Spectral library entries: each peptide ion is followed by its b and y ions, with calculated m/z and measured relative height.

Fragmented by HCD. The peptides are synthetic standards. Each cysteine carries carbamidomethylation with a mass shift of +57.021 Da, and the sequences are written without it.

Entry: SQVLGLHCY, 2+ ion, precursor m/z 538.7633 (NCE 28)
-----
mz: 182.081; h: 1; id: y1
mz: 216.098; h: 100; id: b2
mz: 315.166; h: 36; id: b3
mz: 342.112; h: 7; id: y2
mz: 381.684; h: 1; id: y6^2+
mz: 428.250; h: 3; id: b4
mz: 479.171; h: 21; id: y3
mz: 485.272; h: 1; id: b5
mz: 592.255; h: 4; id: y4
mz: 649.276; h: 37; id: y5
mz: 762.360; h: 45; id: y6
mz: 861.429; h: 46; id: y7
-----